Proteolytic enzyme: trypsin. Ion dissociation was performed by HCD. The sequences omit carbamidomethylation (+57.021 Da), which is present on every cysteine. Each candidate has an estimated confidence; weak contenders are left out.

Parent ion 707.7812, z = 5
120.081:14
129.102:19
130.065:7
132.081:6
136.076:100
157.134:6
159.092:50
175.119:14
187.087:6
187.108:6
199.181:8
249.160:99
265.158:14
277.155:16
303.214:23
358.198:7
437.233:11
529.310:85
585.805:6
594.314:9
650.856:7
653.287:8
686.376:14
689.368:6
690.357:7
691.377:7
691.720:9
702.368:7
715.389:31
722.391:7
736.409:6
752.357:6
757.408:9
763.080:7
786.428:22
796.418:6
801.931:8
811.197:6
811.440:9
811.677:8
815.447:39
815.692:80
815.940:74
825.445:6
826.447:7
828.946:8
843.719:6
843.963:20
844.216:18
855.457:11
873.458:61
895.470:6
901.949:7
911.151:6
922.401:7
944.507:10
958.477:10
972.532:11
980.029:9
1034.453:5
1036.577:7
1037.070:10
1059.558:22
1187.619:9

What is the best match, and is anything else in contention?
1. YIDENQDRYIKKLAKWVAIQSVSAWPEKR 0.99

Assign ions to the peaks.
Imm-Y = 136.076, Imm-W = 159.092, y1 = 175.119, internal SV = 187.108, a2 = 249.160, y4(2+) = 265.158, b2 = 277.155, y2 = 303.214, y5(2+) = 358.198, y7(2+) = 437.233, y4 = 529.310, y10(2+) = 594.314, y11(2+) = 650.856, y12(2+) = 686.376, y5 = 715.389, y6 = 786.428, y14(2+) = 828.946, y7 = 873.458, y8 = 972.532, b8 = 1034.453, y9 = 1059.558, y10 = 1187.619